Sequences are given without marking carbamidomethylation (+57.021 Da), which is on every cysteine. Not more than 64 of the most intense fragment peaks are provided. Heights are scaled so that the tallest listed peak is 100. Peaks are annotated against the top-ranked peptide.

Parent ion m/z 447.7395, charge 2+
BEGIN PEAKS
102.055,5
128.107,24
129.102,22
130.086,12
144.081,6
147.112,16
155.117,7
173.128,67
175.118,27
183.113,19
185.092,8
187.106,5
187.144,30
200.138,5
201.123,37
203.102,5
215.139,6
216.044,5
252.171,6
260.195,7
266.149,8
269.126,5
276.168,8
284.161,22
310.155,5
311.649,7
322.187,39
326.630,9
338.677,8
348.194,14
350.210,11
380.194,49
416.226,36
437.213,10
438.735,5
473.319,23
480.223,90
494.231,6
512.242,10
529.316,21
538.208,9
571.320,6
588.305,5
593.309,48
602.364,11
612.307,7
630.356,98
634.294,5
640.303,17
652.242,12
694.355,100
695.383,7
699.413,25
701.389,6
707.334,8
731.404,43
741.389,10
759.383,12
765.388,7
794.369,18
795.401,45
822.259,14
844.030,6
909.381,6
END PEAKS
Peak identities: 175.118 = y1 | 480.223 = y4 | 593.309 = y5 | 694.355 = y6 | 795.401 = y7 | 201.123 = b2 | 416.226 = y4-CH4SO | 630.356 = y6-CH4SO | 338.677 = y6-H2O++ | 731.404 = y7-CH4SO | 183.113 = b2-H2O | 284.161 = b3-H2O | 173.128 = a2 | 438.735 = precursor-H2O++
Proposed sequence: VTTISM(ox)AR
Estimated confidence: 0.99
Not ruled out: none close
Chemical formula: C36H67N11O13S
Precursor mass error: +0.4 ppm
Cleavages seen: 5 of 7
From protein: Protein virilizer homolog (VIRMA, Q69YN4)
Residues: 1000-1007

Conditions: Origin (species): Homo sapiens. The digestion used trypsin. Fragmentation = HCD.